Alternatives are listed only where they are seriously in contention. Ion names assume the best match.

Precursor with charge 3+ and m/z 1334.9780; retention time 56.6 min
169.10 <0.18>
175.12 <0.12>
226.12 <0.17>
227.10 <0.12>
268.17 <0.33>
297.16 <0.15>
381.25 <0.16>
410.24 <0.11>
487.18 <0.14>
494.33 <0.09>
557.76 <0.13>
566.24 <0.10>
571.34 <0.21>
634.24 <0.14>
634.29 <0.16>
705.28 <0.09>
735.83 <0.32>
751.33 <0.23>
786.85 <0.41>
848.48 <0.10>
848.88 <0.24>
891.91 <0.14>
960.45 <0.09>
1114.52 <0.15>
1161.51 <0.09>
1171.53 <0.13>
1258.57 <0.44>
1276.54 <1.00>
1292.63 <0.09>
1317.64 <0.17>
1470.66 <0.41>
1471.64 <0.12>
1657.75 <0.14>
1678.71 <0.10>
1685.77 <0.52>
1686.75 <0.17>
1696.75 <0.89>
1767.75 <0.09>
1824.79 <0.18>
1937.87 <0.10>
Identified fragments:
m/z 175.12: y1+ +R
m/z 634.29: y5+
m/z 960.45: y8+ +PTQ
m/z 1114.52: y10+ +PG
m/z 557.76: y10++
m/z 1171.53: y11+ +G
m/z 1258.57: y12+ +S
m/z 1470.66: y14+ +PD
m/z 735.83: y14++
m/z 1696.75: y16+ +PE
m/z 848.88: y16++
m/z 1824.79: y18+ +GA
m/z 1937.87: y19+ +L
m/z 1161.51: b11+
m/z 1276.54: b12+ +D
m/z 751.33: b15++ +PGA
m/z 786.85: b16++ +A
m/z 1685.77: b17+ +L
m/z 891.91: b18++ +P
m/z 1678.71: y16-H2O+
m/z 169.10: int. PA
m/z 226.12: int. PGA
m/z 227.10: int. PE
m/z 268.17: int. PAV
m/z 297.16: int. PGAA
m/z 381.25: int. LPAV
m/z 410.24: int. PGAAL
m/z 494.33: int. PAVLL
Top hit: VRLDC[Carbamidomethyl]GASC[Carbamidomethyl]AADPGAALPAVLLGAPEPDSGPGPTQGSWER, 90%
Modified residues: carbamidomethylation on C5 and carbamidomethylation on C9 | Precursor mass error: +3.0 ppm | Intensity explained: 82% | Backbone bonds with an ion: 16 of 39 | Organism: Homo sapiens | Observed mass: 4001.912 Da | Order not fixed by the main ion series: V1-A11, P13-A15, A19-L21, G23-A24, P25-E26, P27-D28, P31-G32, P33-Q35, G36-E39

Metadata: Sample from Homo sapiens. Conditions of this sample: clinical group: histologically normal; time: fetal; material: testis; extract: basic reversed-phase peptide fractionation; method: basic reversed-phase fractionation, LTQ Orbitrap Elite; fraction: 26. The peptides come from proteins digested with trypsin. Ion dissociation was performed by HCD.